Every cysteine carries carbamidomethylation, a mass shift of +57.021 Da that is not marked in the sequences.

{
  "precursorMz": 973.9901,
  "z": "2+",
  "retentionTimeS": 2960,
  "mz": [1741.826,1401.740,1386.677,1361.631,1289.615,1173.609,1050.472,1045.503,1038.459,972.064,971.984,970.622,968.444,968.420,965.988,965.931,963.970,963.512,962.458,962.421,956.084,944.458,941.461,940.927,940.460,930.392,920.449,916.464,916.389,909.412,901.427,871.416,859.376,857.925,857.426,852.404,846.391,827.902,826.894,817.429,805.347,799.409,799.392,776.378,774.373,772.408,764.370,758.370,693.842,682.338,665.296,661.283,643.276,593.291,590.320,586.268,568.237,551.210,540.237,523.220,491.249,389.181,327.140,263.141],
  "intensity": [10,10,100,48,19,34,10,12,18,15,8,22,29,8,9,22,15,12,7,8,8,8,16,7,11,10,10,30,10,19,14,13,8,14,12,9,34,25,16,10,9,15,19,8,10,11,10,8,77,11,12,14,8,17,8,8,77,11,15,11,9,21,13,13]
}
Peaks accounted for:
- y(10), 1173.609
- y(12), 1401.740
- b(6), 661.283
- b(7), 774.373
- b(8), 871.416
- y(13)-NH3(2+), 758.370
- b(6)-H2O, 643.276
- b(15)-NH3(2+), 827.902
Top candidate: LAETMDLPIISTDDREK
Chance of being right: 0.90
Other contenders: -
Modifications: none
Mass error: -0.5 ppm
Bonds covered: 4 of 16
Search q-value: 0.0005

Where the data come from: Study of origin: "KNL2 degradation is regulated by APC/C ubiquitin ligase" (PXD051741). Source species: Arabidopsis thaliana. Sample details: extract: IgG bead affinity purification, in-gel tryptic digest. The digestion used trypsin. Acquisition instrument: maXis.